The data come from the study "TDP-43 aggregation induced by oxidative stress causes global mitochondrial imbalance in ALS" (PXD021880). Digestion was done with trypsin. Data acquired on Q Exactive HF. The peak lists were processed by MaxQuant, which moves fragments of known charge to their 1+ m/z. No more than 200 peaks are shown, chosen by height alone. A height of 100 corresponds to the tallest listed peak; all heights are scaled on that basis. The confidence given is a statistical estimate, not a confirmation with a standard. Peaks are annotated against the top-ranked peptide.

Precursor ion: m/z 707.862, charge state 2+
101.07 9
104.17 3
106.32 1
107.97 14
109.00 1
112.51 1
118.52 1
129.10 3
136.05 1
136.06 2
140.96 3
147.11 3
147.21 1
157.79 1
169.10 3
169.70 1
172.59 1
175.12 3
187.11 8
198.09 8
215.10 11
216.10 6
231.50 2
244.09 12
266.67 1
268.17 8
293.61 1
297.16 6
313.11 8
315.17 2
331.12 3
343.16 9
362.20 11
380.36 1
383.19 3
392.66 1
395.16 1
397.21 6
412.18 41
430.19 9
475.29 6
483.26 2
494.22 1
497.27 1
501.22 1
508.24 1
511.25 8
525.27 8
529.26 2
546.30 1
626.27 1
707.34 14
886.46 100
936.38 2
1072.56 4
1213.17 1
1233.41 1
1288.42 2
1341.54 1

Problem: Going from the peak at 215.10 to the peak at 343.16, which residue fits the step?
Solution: The peaks are 128.06 apart, matching glutamine (Q) with residue mass 128.06.

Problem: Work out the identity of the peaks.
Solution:
147.11 → y1 +K
362.20 → y3 +SQ
475.29 → y4 +I
886.46 → y8
1072.56 → y10 +SV
215.10 → b2 +VD
343.16 → b3 +Q
430.19 → b4 +S
529.26 → b5 +V
129.10 → y1-H2O
412.18 → b4-H2O
511.25 → b5-H2O
187.11 → a2
315.17 → a3
169.10 → int PA
198.09 → int QS-H2O
216.10 → int QS
244.09 → int DQ
268.17 → int VPA
313.11 → int DQS-H2O
331.12 → int DQS
525.27 → int PANEI
101.07 → immonium Q

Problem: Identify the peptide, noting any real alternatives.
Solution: VDQSVPANEISQK
Posterior probability: 99%

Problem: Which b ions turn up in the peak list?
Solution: b2, b3, b4 and b5.